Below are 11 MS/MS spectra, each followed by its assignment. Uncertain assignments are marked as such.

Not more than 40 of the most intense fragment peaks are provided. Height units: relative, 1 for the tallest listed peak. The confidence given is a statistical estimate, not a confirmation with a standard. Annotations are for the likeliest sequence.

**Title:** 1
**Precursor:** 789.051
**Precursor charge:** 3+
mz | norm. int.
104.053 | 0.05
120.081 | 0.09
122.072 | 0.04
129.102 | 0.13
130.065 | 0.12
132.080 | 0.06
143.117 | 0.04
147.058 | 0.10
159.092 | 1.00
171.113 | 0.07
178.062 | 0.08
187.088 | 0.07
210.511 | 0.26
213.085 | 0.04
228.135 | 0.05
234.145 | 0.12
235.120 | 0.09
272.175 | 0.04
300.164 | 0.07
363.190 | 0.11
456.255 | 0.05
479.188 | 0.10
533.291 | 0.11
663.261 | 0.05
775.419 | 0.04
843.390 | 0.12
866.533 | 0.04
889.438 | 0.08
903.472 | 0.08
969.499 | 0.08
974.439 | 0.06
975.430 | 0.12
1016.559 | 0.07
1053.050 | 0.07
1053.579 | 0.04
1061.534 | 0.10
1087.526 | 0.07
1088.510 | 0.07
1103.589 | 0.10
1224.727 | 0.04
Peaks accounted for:
mz,ion
234.145,y2 +SK
363.190,y3 +E
533.291,y5 +GI
775.419,y7 +EL
903.472,y8 +Q
1016.559,y9 +L
1103.589,y10 +S
456.255,b4
975.430,b9
1088.510,b10 +I
129.102,y1-H2O
104.053,imm(M)
Assignment: LRGEESN[+0.9840]GMIC[+71.0371]SLQELGIESK
Confidence in the match: weak, 50%
Next best: LRGEESNGMIC[+71.0371]SLQELGIESK via the M+1 peak [weak, 40%]
A deamidated peptide is hard to tell from a heavier isotope of the unmodified one.

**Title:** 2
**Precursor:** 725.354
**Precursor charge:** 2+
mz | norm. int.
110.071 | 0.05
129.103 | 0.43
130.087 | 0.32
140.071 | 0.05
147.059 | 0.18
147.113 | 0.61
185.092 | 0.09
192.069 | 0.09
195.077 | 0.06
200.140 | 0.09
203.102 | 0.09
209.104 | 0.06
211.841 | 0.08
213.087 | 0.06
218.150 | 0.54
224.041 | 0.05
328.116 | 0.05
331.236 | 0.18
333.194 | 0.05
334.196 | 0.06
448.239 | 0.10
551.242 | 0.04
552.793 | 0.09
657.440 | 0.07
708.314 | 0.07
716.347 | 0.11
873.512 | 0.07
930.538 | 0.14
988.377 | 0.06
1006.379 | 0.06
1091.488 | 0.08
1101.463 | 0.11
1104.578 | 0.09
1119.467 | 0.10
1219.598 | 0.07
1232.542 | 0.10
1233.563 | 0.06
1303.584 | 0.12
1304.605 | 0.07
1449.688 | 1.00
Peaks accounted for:
mz,ion
147.113,y1 +K
218.150,y2 +A
331.236,y3 +L
657.440,y6 +RGI
873.512,y8 +TD
930.538,y9 +G
1104.578,y10 +C[+71.0371]
552.793,y10^2
1219.598,y11 +D
1006.379,b9
1119.467,b10 +I
1232.542,b11 +L
1303.584,b12 +A
129.103,y1-H2O
130.087,y1-NH3
200.140,y2-H2O
213.087,b2-H2O
328.116,b3-H2O
988.377,b9-H2O
1101.463,b10-H2O
551.242,b10-H2O^2
203.102,a2
716.347,p-H2O^2
1449.688,p
Assignment: ETDC[+71.0371]GTDRGILAK
Confidence in the match: strong, 90%
Next best: none close

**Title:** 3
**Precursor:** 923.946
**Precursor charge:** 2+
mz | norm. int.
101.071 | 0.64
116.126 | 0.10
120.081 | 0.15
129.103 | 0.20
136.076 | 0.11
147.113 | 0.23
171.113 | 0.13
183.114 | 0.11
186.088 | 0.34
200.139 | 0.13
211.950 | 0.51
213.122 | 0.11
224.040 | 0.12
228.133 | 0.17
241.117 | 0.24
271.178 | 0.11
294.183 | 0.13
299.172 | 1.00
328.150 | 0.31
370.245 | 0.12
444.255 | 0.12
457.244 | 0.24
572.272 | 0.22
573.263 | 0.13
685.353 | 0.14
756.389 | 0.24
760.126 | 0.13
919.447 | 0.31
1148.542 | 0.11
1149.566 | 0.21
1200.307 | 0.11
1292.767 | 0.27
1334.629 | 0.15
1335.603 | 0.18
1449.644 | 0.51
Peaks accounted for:
mz,ion
147.113,y1 +K
294.183,y2 +F
457.244,y3 +Y
572.272,y4 +D
685.353,y5 +L
756.389,y6 +A
919.447,y7 +Y
1148.542,y9 +TQ
1334.629,y11 +GE
1449.644,y12 +N[Deamidated]
171.113,b2 +LG
299.172,b3 +Q
129.103,y1-H2O
271.178,a3
186.088,internal-GQ
200.139,internal-QV-CO
228.133,internal-QV
101.071,imm(Q)
120.081,imm(F)
136.076,imm(Y)
Assignment: LGQVN[Deamidated]GETQYALDYFK
Confidence in the match: moderate, 75%
Next best: LGQVNGETQ[Deamidated]YALDYFK [very weak, 25%]
The site of the modification is ambiguous.

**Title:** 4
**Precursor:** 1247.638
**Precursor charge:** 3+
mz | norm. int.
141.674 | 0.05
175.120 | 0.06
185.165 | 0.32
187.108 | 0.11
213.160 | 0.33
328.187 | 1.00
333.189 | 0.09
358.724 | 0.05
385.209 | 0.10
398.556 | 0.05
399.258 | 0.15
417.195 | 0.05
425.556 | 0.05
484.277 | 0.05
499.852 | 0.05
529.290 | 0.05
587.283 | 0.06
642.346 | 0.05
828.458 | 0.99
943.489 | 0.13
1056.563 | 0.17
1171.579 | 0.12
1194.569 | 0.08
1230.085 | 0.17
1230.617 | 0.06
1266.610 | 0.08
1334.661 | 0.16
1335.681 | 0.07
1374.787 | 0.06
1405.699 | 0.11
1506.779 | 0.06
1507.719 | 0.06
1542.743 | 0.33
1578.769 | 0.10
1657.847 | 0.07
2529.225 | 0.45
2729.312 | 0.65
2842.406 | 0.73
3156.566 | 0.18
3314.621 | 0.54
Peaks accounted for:
mz,ion
175.120,y1 +R
333.189,y3 +SA
828.458,y8
943.489,y9 +D
1056.563,y10 +L
1171.579,y11 +D
1334.661,y12 +Y
1405.699,y13 +A
1542.743,y14 +H
2529.225,y24
2729.312,y26 +SI
2842.406,y27 +L
1506.779,y29^2 +GI
3156.566,y31 +GS
1578.769,y31^2
3314.621,y33 +GT
1657.847,y33^2
213.160,b2 +VI
328.187,b3 +D
484.277,b5 +VG
642.346,b7 +TG
185.165,a2
187.108,internal-SV
385.209,internal-IDVG
Assignment: VIDVGTGSGILSIAAAMLEAE[Methyl]SVHAYDLDPVAVESAR
Confidence in the match: weak, 40%
Next best: VIDVGTGSGILSIAAAMLE[Methyl]AESVHAYDLDPVAVESAR [weak, 40%]
The site of the modification is ambiguous.

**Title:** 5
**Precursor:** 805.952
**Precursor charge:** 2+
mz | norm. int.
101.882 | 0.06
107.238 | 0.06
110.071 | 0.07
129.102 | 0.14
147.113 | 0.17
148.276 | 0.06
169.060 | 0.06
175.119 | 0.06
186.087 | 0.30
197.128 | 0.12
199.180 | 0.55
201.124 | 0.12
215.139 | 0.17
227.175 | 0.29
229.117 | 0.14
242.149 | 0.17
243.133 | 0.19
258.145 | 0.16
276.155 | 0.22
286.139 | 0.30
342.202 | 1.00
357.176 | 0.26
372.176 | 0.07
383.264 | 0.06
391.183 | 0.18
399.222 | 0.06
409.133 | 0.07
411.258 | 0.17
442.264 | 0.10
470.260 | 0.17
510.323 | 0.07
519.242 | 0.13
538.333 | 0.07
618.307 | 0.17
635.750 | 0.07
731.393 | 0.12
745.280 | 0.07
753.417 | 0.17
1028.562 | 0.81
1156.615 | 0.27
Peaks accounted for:
mz,ion
147.113,y1 +K
276.155,y2 +E
391.183,y3 +N[Deamidated]
519.242,y4 +Q
618.307,y5 +V
731.393,y6 +I
1028.562,y9 +PSI
1156.615,y11 +GA
227.175,b2 +LL
342.202,b3 +D
129.102,y1-H2O
258.145,y2-H2O
199.180,a2
201.124,internal-SI
229.117,internal-LD
242.149,internal-LGA
286.139,internal-DLG
357.176,internal-DLGA
399.222,internal-LDLG
411.258,internal-PSII
Assignment: LLDLGAPSIIVQN[Deamidated]EK
Confidence in the match: very strong, 99%
Next best: none close

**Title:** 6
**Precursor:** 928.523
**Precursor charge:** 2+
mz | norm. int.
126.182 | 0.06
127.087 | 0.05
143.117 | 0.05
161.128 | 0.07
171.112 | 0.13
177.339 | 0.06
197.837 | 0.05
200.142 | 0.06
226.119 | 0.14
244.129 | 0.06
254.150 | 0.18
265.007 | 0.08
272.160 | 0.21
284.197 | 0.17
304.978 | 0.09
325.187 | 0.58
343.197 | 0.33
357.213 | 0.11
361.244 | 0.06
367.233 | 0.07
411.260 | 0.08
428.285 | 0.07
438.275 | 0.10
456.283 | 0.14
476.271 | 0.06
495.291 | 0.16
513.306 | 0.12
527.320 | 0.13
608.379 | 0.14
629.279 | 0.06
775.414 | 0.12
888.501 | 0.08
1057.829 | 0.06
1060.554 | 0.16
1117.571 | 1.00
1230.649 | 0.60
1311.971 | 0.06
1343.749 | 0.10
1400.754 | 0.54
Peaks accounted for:
mz,ion
476.271,y4
775.414,y7 +GE[Methyl]V
888.501,y8 +I
1060.554,y10 +GD
1117.571,y11 +G
1230.649,y12 +L
1343.749,y13 +L
1400.754,y14 +G
171.112,b2 +VA
272.160,b3 +T
343.197,b4 +A
456.283,b5 +I
513.306,b6 +G
254.150,b3-H2O
325.187,b4-H2O
438.275,b5-H2O
495.291,b6-H2O
608.379,b7-H2O
143.117,a2
428.285,a5
226.119,internal-ATA-H2O
244.129,internal-ATA
284.197,internal-IGL
357.213,internal-ATAI
Assignment: VATAIGLLGGDIGE[Methyl]VETVK
Confidence in the match: moderate, 65%
Next best: VATAIGLLGGDIGEVETVK[Methyl] [very weak, 15%]
The site of the modification is ambiguous.

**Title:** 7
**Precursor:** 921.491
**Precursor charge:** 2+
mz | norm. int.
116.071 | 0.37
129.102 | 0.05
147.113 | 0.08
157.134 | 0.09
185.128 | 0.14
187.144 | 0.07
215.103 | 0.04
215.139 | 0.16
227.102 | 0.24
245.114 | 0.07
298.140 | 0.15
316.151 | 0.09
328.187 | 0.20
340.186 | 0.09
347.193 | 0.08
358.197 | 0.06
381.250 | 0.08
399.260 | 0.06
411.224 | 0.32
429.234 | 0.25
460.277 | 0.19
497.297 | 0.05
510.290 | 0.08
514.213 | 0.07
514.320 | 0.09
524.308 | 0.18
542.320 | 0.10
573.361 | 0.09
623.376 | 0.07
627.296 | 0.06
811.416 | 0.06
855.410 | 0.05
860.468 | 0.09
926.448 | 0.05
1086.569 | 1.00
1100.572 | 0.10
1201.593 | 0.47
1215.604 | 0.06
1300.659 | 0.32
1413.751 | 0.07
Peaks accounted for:
mz,ion
147.113,y1 +K
347.193,y3 +AE
460.277,y4 +L
573.361,y5 +I
860.468,y8 +TGE
1086.569,y10 +PE
1201.593,y11 +D
1300.659,y12 +V
1413.751,y13 +L
185.128,b2 +LA
328.187,b3 +E[Methyl]
429.234,b4 +T
542.320,b5 +L
129.102,y1-H2O
411.224,b4-H2O
524.308,b5-H2O
623.376,b6-H2O
157.134,a2
514.320,a5
187.144,internal-TL-CO
215.103,internal-AE[Methyl]
215.139,internal-TL
227.102,internal-PE
245.114,internal-E[Methyl]T
298.140,internal-AE[Methyl]T-H2O
316.151,internal-AE[Methyl]T
340.186,internal-E[Methyl]TL-H2O
358.197,internal-E[Methyl]TL
514.213,internal-PETGE
627.296,internal-PETGEI
Assignment: LAE[Methyl]TLVDPETGEILAEK
Confidence in the match: strong, 90%
Next best: none close

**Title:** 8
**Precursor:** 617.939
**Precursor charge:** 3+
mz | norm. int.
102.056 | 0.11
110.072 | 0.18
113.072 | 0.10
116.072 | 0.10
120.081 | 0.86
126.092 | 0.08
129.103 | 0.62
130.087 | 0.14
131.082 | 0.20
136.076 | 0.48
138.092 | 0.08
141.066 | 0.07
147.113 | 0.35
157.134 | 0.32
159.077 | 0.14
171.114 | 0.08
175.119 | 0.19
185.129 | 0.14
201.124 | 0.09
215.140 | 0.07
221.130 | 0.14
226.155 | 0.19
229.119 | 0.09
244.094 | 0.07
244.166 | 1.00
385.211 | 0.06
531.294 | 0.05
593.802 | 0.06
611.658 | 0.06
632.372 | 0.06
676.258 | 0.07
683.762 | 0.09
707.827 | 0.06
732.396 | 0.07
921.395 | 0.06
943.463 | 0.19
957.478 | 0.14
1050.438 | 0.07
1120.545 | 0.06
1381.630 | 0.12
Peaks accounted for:
mz,ion
147.113,y1 +K
244.166,y2 +P
159.077,b2 +GT
683.762,b11^2
129.103,y1-H2O
130.087,y1-NH3
226.155,y2-H2O
141.066,b2-H2O
131.082,a2
102.056,imm(E)
110.072,imm(H)
120.081,imm(F)
136.076,imm(Y)
Assignment: GTFTMHM[Oxidation]DHYEE[Methyl]VPK
Confidence in the match: very weak, 20%
Next best: GTFTM[Oxidation]HMDHYEE[Methyl]VPK [very weak, 15%]
The site of the modification is ambiguous.

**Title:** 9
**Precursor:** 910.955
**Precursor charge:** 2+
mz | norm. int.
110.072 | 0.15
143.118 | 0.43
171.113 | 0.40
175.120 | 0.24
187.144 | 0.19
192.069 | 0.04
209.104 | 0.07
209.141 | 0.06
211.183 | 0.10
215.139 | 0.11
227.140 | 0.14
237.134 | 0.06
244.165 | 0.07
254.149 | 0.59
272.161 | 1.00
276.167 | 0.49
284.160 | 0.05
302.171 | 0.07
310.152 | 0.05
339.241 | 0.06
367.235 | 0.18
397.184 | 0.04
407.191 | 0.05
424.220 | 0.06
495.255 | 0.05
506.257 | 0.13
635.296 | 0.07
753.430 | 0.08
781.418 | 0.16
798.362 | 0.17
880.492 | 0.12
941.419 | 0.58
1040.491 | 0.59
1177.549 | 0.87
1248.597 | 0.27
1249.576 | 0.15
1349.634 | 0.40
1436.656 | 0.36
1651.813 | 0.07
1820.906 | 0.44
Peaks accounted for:
mz,ion
175.120,y1 +R
276.167,y2 +T
506.257,y4 +TE
635.296,y5 +E
798.362,y6 +Y
941.419,y7 +E[Methyl]
1040.491,y8 +V
1177.549,y9 +H
1248.597,y10 +A
1349.634,y11 +T
1436.656,y12 +S
171.113,b2 +GI
272.161,b3 +T
781.418,b8
880.492,b9 +V
254.149,b3-H2O
367.235,b4-H2O
143.118,a2
244.165,a3
753.430,a8
1820.906,p
187.144,internal-IT-CO
209.104,internal-AH
209.141,internal-HV-CO
215.139,internal-IT
237.134,internal-HV
284.160,internal-TIS-H2O
302.171,internal-TIS
310.152,internal-TAH
397.184,internal-STAH
110.072,imm(H)
Assignment: GITISTAHVE[Methyl]YETETR
Confidence in the match: strong, 90%
Next best: none close

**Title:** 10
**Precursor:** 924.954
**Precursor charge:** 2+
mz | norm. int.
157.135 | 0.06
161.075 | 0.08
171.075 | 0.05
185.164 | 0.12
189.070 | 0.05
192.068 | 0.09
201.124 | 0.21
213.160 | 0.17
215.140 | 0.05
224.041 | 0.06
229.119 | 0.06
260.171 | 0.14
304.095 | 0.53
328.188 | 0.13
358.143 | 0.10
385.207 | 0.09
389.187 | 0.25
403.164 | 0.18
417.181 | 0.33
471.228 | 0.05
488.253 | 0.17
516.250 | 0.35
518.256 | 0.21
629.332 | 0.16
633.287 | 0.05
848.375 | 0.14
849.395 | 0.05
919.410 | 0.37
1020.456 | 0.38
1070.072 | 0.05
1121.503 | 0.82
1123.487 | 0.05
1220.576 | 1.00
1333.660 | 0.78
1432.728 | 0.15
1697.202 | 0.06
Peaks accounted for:
mz,ion
260.171,y2 +AR[Methyl]
518.256,y4 +EE
633.287,y5 +D
848.375,y7 +NT
919.410,y8 +A
1020.456,y9 +T
1121.503,y10 +T
1220.576,y11 +V
1333.660,y12 +I
1432.728,y13 +V
189.070,b2 +GM
304.095,b3 +D
417.181,b4 +I
516.250,b5 +V
629.332,b6 +I
161.075,a2
389.187,a4
488.253,a5
185.164,internal-IV-CO
201.124,internal-VT
213.160,internal-IV
229.119,internal-DI
328.188,internal-DIV
Assignment: GMDIVIVTTANTDEEAR[Methyl]
Confidence in the match: very weak, 30%
Next best: GMDIVIVTTANTDE[Methyl]EAR [very weak, 25%]; GMDIVIVTTANTDEE[Methyl]AR [very weak, 25%]
The site of the modification is ambiguous.

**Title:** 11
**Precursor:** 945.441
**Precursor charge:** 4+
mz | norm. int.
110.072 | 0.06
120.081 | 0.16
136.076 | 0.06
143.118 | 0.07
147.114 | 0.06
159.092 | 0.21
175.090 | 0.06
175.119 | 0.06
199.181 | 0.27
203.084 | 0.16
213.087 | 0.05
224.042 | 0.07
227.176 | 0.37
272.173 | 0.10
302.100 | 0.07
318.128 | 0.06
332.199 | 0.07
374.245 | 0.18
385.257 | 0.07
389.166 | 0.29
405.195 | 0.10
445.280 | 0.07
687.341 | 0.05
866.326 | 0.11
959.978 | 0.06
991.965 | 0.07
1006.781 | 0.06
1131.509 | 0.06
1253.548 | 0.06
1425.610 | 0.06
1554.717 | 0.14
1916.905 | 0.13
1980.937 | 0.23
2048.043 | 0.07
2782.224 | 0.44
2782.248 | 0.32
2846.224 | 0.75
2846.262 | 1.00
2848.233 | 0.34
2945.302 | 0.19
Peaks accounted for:
mz,ion
175.119,y1 +R
272.173,y2 +P
385.257,y3 +L
1554.717,y11
1980.937,y15
1131.509,y18^2 +GSH
1253.548,y20^2 +DE
2846.262,y23 +PDQ
2945.302,y24 +V
227.176,b2 +IL
374.245,b3 +F
445.280,b4 +A
2782.248,y23-CH4SO
199.181,a2
175.090,internal-MA-CO
203.084,internal-MA
213.087,internal-PD
302.100,internal-DEG
318.128,internal-WM
332.199,internal-LFA
389.166,internal-AWM
405.195,internal-FAW
110.072,imm(H)
120.081,imm(F)
159.092,imm(W)
Assignment: ILFAWMAVPDQDEGSHPTIDC[+71.0371]HWIHC[+71.0371]M[+15.9949]TLPR via the M+1 peak
Confidence in the match: moderate, 75%
Next best: ILFAWMAVPDQDEGSHPTIDC[+71.0371]HW[+15.9949]IHC[+71.0371]MTLPR via the M+1 peak [very weak, 10%]
The site of the modification is ambiguous.

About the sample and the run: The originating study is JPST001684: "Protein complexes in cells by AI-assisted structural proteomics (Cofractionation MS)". The sample material stems from Bacillus subtilis subsp. subtilis str. 168. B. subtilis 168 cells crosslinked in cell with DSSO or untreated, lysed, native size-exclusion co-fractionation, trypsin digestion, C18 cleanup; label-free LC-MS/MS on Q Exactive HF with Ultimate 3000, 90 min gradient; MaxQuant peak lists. The enzyme used for digestion was trypsin.